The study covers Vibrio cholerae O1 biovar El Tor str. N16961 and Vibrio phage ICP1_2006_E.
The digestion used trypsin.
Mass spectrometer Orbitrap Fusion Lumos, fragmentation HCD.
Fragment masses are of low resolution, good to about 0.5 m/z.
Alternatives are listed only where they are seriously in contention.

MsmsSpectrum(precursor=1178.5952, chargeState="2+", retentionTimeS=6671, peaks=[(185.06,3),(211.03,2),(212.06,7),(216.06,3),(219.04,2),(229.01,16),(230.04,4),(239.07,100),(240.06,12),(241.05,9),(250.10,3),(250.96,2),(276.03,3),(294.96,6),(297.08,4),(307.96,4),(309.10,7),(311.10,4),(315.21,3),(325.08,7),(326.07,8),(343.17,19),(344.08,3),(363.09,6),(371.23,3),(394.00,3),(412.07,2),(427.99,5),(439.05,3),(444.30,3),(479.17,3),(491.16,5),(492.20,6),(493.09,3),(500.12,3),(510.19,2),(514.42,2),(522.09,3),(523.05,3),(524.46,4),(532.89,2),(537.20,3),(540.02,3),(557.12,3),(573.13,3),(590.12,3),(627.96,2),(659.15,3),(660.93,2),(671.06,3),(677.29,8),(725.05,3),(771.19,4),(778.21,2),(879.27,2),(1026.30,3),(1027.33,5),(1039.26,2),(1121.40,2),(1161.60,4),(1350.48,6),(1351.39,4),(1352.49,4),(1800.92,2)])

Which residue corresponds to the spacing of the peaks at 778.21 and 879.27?
A difference of 101.06 is observed; it matches threonine (T), residue mass 101.05.

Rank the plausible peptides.
NNNLTFNTSPNIFTTSVGALCK - 99%

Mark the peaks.
b3 343.17, b2 229.01, y7 677.29, b3-NH3 326.07, b3-H2O 325.08, b2-NH3 212.06, y3 363.09, y5 491.16, y10 1026.30, b5-NH3 540.02, y2 250.10, y6 590.12, b5 557.12, y6-NH3 573.13, b4-NH3 439.05, y9 879.27, b2-H2O 211.03, y8 778.21

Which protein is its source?
Putative baseplate component (ORF73, F1D195, Vibrio phage), residues 203 to 224.

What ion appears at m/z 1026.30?
Ion: y10. m/z: 1026.30. Corresponds to the last 10 residues (FTTSVGALCK), charge 1+.

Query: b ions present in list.
b2, b3 and b5.

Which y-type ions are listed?
y2, y3, y5, y6, y7, y8, y9 and y10.